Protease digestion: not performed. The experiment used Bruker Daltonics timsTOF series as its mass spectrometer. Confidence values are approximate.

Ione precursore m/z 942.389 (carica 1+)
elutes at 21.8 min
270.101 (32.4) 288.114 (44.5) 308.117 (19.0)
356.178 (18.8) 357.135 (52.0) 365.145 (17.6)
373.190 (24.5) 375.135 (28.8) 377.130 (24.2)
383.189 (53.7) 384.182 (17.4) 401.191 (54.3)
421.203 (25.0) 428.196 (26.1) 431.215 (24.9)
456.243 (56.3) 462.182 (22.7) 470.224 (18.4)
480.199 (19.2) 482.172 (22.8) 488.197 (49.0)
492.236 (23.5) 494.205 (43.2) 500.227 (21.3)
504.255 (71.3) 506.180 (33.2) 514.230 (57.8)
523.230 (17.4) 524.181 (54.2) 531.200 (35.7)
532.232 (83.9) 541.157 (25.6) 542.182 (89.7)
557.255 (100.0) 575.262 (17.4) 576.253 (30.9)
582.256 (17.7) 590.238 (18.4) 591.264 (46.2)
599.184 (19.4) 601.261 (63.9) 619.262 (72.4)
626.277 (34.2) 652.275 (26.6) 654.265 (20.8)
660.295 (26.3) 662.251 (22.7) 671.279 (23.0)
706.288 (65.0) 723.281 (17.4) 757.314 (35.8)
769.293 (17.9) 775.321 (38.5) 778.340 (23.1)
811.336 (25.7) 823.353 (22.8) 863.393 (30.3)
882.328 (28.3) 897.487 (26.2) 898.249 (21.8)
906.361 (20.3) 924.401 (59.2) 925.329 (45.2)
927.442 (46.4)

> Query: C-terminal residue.
It is methionine (M).

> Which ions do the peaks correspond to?
288.114 b3, 383.189 b4-H2O, 401.191 b4, 514.230 b5-H2O, 524.181 y5-H2O, 532.232 b5, 542.182 y5, 591.264 a6, 601.261 b6-H2O, 619.262 b6, 706.288 b7, 775.321 b8-H2O, 925.329 prec-NH3

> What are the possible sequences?
1) GETIMSSSM [very strong, 99%]

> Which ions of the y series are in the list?
y5.

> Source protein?
Coatomer subunit delta (ARCN1, P48444), residues 246 to 254.

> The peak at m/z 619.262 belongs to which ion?
It is b6 at m/z 619.262: the first 6 residues (GETIMS), charge 1+.

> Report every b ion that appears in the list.
b3, b4, b5, b6 and b7.